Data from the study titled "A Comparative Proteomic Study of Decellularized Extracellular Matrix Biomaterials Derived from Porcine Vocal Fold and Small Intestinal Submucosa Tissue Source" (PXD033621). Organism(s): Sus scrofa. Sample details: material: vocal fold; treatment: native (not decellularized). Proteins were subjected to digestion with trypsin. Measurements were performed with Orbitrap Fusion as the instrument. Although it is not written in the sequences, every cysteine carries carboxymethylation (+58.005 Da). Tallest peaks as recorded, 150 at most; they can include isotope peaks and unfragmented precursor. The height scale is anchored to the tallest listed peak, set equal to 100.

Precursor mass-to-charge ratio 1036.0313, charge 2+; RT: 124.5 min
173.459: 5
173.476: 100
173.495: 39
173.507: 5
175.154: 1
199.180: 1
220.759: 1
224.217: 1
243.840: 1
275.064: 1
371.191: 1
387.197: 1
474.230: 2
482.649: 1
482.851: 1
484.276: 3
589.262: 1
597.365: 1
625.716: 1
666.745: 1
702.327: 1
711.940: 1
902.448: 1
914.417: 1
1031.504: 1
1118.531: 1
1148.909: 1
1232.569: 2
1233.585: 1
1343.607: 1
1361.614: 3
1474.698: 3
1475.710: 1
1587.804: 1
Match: LLQEILENSESLLDSPDR
Chance of being right: 0.90
Elemental formula: C88H147N23O34; Calculated mass: 2070.0481 Da; Error: -0.0 ppm; Explained intensity: 12%; Cleavages seen: 10 of 17; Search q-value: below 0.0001; Stretches of unproven order: L1-E4, S11-L13, P16-R18
Ion assignments:
199.180  a2
387.197  y3
474.230  y4
484.276  b4
589.262  y5
597.365  b5
902.448  y8
1031.504  y9
1118.531  y10
1232.569  y11
1343.607  y12-H2O
1361.614  y12
1474.698  y13
1475.710  y13 isotope